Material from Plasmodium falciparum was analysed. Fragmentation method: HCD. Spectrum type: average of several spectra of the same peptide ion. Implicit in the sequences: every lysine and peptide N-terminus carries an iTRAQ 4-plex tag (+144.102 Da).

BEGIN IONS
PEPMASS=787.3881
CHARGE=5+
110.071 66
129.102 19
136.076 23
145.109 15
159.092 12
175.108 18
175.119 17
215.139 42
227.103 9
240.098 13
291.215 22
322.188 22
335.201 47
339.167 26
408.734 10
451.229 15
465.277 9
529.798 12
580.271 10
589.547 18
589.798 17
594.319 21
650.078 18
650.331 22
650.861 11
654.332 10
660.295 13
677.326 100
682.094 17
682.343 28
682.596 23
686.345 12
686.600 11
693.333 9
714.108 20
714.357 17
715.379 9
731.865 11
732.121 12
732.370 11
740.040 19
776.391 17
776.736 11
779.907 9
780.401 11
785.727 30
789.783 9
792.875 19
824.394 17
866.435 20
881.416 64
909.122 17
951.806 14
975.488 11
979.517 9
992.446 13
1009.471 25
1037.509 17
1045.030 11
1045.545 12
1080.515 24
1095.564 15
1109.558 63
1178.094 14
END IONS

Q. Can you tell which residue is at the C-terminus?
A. R, arginine.

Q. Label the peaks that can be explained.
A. y1 +R at 175.12; y2 +F at 322.19; y3 +E at 451.23; y4 +E at 580.27; y5 +P at 677.33; y5^2+ at 339.17; y6 +F at 824.39; y7 +G at 881.42; y8 +Q at 1009.47; y9 +A at 1080.52; b3^2+ +HKD at 335.20; b4^2+ +F at 408.73; b5^2+ +L at 465.28; b6^2+ +E at 529.80; b7^2+ +E at 594.32; b8^2+ +L at 650.86; b9^2+ +E at 715.38; b10^2+ +E at 779.91; b14^2+ at 979.52; b15^2+ +M at 1045.03; b16^2+ +E at 1109.56; b16^3+ at 740.04; b17^2+ +H at 1178.09; b17^3+ at 785.73; b19^3+ +LE at 866.44; b20^3+ +Q at 909.12; b21^3+ +Q at 951.81; b22^3+ +A at 975.49; y5-NH3 at 660.30; y8-NH3 at 992.45; internal PE at 227.10; imm H at 110.07; intact tag at 145.11; b10^2+ isotope at 780.40; b15^2+ isotope at 1045.55

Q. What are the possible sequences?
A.
* HKDFLEELEESRGVMEHLEQQAQGFPEEFR - near certain

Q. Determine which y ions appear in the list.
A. y1, y2, y3, y4, y5, y6, y7, y8 and y9.

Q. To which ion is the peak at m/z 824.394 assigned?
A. The peak at m/z 824.394 is y6: the last 6 residues (FPEEFR), charge 1+.

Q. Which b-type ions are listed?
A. b3, b4, b5, b6, b7, b8, b9, b10, b14, b15, b16, b17, b19, b20, b21 and b22.